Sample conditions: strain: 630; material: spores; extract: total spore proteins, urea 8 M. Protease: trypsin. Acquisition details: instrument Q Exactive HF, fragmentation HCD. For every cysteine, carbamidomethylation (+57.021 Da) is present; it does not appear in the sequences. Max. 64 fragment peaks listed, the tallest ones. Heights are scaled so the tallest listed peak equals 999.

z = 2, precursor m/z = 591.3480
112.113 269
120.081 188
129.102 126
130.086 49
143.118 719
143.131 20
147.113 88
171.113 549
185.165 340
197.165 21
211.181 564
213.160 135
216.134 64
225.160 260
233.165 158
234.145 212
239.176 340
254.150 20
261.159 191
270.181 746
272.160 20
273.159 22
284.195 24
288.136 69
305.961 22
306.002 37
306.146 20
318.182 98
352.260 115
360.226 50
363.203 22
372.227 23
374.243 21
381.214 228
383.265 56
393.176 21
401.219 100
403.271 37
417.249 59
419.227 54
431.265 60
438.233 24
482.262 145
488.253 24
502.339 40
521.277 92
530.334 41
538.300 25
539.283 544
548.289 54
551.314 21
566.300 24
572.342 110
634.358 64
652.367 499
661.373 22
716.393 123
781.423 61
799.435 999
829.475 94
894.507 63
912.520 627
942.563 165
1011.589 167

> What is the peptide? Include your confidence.
GLVIFLGTFSK, 0.99

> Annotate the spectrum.
147.113 y1; 234.145 y2; 381.214 y3; 482.262 y4; 539.283 y5; 652.367 y6; 799.435 y7; 912.520 y8; 1011.589 y9; 171.113 b2; 270.181 b3; 383.265 b4; 530.334 b5; 129.102 y1-H2O; 130.086 y1-NH3; 216.134 y2-H2O; 363.203 y3-H2O; 521.277 y5-H2O; 634.358 y6-H2O; 781.423 y7-H2O; 894.507 y8-H2O; 143.118 a2; 502.339 a5; 185.165 internal LV-CO; 213.160 internal LV; 233.165 internal IF-CO; 254.150 internal LGT-H2O; 261.159 internal IF; 272.160 internal LGT; 288.136 internal GTF-H2O; 306.146 internal GTF; 318.182 internal FLG; 360.226 internal VIF; 374.243 internal IFL; 393.176 internal GTFS; 419.227 internal FLGT; 431.265 internal IFLG; 120.081 imm F

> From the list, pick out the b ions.
b2, b3, b4 and b5.